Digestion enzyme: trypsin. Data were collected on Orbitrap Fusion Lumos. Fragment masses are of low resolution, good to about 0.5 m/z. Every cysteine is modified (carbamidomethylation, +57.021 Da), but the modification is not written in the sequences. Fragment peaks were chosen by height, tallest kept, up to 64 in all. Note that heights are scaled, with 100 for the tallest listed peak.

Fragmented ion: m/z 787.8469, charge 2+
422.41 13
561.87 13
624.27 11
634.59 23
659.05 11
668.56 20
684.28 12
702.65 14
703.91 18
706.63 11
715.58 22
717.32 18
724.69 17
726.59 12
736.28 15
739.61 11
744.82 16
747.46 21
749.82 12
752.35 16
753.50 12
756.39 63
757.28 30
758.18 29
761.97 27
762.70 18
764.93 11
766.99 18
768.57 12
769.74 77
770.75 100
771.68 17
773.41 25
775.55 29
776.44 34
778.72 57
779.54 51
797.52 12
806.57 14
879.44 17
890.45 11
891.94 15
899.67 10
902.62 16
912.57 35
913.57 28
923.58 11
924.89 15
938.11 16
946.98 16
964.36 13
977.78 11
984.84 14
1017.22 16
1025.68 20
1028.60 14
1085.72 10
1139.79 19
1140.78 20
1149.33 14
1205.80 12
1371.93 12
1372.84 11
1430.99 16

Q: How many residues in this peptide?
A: The peptide is 14 residues long.

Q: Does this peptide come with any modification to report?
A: Yes. To be listed: oxidation on M9 and oxidation on M12.

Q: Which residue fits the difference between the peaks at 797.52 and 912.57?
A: A residue mass of 115.03, that of aspartate (D), matches the observed gap of 115.05.

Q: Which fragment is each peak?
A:
422.41 → y4
668.56 → y6 +M[Oxidation]V
797.52 → y7 +E
912.57 → y8 +D
1025.68 → y9 +L
1139.79 → y10 +N

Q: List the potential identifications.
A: SGQYNLDEM[Oxidation]VAM[Oxidation]GK 99%

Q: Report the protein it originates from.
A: Porphobilinogen deaminase, chloroplastic (SELMODRAFT_164683, D8QTP5), residues 322 to 335.

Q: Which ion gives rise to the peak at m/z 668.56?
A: The peak at m/z 668.56 is the ion y6, which here means the last 6 residues (MVAMGK), charge 1+.